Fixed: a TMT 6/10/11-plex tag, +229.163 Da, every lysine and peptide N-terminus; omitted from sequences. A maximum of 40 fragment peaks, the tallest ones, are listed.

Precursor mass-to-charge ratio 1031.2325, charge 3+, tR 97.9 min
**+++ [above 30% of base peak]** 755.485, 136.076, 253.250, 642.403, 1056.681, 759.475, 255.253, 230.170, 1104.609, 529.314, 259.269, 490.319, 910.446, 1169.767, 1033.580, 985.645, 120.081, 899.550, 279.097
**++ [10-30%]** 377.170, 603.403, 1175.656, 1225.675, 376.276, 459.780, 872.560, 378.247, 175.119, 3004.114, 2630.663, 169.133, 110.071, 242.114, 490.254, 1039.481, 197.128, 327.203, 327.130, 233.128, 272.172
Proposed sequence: AIDLLYDAALVSSGFTPDNPAQLGGK 90%
Error: +3.7 ppm
Neutral mass: 3090.676 Da
Order not shown by the fragments: A1-D3, Y6-D7, L10-T16, P17-N19, P20-Q22
Marked peaks: y1 = 376.276; y3 = 490.319; y4 = 603.403; y7 = 899.550; y10 = 1225.675; b3 = 529.314; b4 = 642.403; b5 = 755.485; b7 = 1033.580; b8 = 1104.609; b9 = 1175.656; int YD = 279.097; int PDN = 327.130; immonium F = 120.081; immonium Y = 136.076; intact tag = 230.170

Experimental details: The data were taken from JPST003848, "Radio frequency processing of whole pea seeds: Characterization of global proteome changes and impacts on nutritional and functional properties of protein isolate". Organism(s): Lathyrus oleraceus subsp. oleraceus. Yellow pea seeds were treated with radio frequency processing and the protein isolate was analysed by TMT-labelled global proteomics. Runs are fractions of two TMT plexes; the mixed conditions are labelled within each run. Digestion of the proteins employed trypsin. Instrument | Q Exactive.